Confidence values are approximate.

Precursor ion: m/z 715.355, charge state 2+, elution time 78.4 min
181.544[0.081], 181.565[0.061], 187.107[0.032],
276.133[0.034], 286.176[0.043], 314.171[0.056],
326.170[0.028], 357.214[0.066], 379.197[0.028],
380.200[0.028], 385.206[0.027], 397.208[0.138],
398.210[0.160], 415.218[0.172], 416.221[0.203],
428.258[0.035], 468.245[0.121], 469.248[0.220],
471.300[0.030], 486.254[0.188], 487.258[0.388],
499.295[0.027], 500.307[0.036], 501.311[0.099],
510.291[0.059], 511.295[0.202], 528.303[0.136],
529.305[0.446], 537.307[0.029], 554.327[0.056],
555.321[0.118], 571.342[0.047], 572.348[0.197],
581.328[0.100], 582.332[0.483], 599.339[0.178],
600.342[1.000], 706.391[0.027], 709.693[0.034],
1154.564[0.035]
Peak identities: b2 +FQ (276.133), b9 (1154.564)
Candidate sequences: {"FQIM(ox)NEIVYEK": 0.60}
Observed mass: 1428.695 Da

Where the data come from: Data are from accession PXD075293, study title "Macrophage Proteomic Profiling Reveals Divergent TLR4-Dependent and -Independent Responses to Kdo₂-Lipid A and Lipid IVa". Sample organism: Mus musculus. Sample conditions: strain: immortalized bone-marrow-derived macrophages (iBMDM); material: cells; genotype: wild type; treatment: Pam3CSK4 priming then transfected Kdo2-lipid A (double stimulation); time: 6 h priming then 24 h transfection. Digest: trypsin. Instrument: LTQ Orbitrap Elite; fragmentation: HCD.